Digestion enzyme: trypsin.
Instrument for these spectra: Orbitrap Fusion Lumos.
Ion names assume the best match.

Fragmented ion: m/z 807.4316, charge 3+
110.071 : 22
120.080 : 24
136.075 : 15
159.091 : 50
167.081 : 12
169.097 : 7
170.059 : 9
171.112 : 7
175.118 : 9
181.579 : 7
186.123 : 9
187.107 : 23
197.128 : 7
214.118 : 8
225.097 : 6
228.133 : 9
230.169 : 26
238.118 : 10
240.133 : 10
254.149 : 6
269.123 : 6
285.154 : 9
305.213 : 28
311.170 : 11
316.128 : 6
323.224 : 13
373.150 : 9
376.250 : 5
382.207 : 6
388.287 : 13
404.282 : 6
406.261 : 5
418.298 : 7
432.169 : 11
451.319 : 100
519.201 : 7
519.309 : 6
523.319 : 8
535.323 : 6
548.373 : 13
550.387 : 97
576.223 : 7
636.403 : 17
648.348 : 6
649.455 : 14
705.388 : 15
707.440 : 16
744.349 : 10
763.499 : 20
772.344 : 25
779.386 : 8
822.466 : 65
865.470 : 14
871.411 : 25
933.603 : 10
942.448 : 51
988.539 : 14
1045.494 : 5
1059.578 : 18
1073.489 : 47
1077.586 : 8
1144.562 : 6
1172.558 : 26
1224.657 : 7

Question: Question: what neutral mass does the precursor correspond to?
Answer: 2419.273 Da, where the mass equals 3 times (m/z − 1.00728).

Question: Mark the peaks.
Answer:
451.319 y1 +K[+304.2071]
550.387 y2 +V
649.455 y3 +V
763.499 y4 +N
933.603 y6 +GL
432.169 b3 +YMH
519.201 b4 +S
576.223 b5 +G
772.344 b7 +PV
871.411 b8 +V
942.448 b9 +A
1073.489 b10 +M
1172.558 b11 +V
744.349 b13++ +WE
1045.494 a10
1144.562 a11
171.112 int(VA)
186.123 int(NV-CO)
197.128 int(PV)
214.118 int(NV)
225.097 int(HS)
228.133 int(LN)
254.149 int(GPV)
285.154 int(GLN)
316.128 int(WE)
373.150 int(WEG)
110.071 imm(H)
136.075 imm(Y)
159.091 imm(W)
305.213 whole tag

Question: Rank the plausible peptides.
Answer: YMHSGPVVAMVWEGLNVVK[+304.2071] [0.99]

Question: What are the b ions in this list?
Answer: b3, b4, b5, b7, b8, b9, b10, b11 and b13.